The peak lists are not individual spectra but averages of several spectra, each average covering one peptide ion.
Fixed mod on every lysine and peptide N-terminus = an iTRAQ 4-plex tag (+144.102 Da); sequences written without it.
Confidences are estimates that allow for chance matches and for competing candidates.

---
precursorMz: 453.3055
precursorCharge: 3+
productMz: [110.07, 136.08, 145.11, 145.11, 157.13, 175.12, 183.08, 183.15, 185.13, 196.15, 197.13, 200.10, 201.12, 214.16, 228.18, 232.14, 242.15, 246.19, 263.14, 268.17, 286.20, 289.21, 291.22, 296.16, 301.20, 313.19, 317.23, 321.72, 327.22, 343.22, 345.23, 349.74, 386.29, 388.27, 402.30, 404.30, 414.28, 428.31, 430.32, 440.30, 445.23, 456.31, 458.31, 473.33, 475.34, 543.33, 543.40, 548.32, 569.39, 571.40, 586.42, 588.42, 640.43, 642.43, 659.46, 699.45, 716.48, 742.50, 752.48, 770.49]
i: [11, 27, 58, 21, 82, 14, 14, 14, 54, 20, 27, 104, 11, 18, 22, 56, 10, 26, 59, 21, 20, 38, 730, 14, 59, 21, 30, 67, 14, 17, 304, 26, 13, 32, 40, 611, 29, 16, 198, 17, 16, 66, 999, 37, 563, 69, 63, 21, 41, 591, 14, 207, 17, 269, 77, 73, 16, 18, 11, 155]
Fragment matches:
| m/z | ion |
|---|---|
| 291.22 | y1 |
| 404.30 | y2 |
| 475.34 | y3 |
| 588.42 | y4 |
| 716.48 | y5 |
| 232.14 | b1 |
| 345.23 | b2 |
| 458.31 | b3 |
| 571.40 | b4 |
| 642.43 | b5 |
| 770.49 | b6 |
| 386.29 | y2-H2O |
| 286.20 | y4-NH3++ |
| 699.45 | y5-NH3 |
| 327.22 | b2-H2O |
| 440.30 | b3-H2O |
| 752.48 | b6-H2O |
| 317.23 | a2 |
| 430.32 | a3 |
| 543.40 | a4 |
| 742.50 | a6 |
| 157.13 | internal IA-CO |
| 185.13 | internal IA |
| 200.10 | internal AQ |
| 214.16 | internal QL-CO |
| 242.15 | internal QL |
| 313.19 | internal IAQ |
| 145.11 | whole tag |
Rank 1: SLLIAQLALK [99%]
Modified residues: only the fixed ones
Elemental formula: C58[13C]6H116N14[15N]2O15
Theoretical neutral mass: 1356.8948 Da
Explained intensity: 84%
Bond coverage: 9 of 9

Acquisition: The biological material was derived from Plasmodium falciparum. Fragmentation mode: HCD.